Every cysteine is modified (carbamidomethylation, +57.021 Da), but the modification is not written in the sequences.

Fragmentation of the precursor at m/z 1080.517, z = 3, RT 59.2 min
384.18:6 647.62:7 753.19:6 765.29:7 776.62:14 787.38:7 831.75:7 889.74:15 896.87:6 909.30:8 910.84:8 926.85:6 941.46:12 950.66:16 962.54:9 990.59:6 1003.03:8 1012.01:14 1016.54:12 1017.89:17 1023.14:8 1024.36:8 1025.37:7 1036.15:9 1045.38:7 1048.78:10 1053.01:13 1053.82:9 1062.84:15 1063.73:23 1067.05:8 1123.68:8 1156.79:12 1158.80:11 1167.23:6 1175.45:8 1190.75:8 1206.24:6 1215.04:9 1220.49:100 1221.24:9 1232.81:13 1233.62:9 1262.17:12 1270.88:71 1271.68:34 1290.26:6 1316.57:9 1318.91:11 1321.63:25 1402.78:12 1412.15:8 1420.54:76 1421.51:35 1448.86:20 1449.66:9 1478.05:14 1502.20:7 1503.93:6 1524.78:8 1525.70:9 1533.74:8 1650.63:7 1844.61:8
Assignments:
m/z 776.62: y6
m/z 889.74: y7
m/z 950.66: y16²⁺
m/z 1220.49: y21²⁺
m/z 1270.88: y22²⁺
m/z 1321.63: y23²⁺
m/z 1448.86: y26²⁺
m/z 962.54: b19²⁺
m/z 1232.81: b24²⁺
m/z 1525.70: y28-H2O²⁺
m/z 1167.23: b23-H2O²⁺
m/z 1156.79: y10 or b12
m/z 1420.54: y25²⁺ or b27²⁺
Assignment: GDNGGPTTTPEELAHLFADCGPILNCTLLR
Estimated probability: 0.90
Competing matches: -
Mods: only the fixed ones
Calculated monoisotopic mass: 3238.5387 Da
Share of listed intensity explained: 43%
Bond coverage: 8 of 29
Protein: RNA-binding protein, putative (Tb08.11J15.100, Q57YP5)
Residues: 114-143
Species: Trypanosoma brucei
Observed mass: 3238.529 Da
Residues the ladder does not order: G1-G4, G5-T7, P10-A14, H15-D19, C20-I23, N25-R30

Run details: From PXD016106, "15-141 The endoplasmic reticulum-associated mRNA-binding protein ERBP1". The sample was sourced from Trypanosoma brucei. Tandem affinity purification of TAP-ERBP1 (IgG sepharose, TEV cleavage, calmodulin column, EGTA elution) from bloodstream-form T. brucei; co-purifying proteins analysed by LC-MS on an LTQ Orbitrap; label-free quantification. Conditions of this sample: material: bloodstream-form cells, affinity-purified protein complexes; extract: tandem affinity purification eluate. The protein sample was treated with trypsin for digestion. The instrument in this experiment was LTQ Orbitrap; ions were fragmented by CID. The fragment scans are low resolution (about ±0.5 m/z).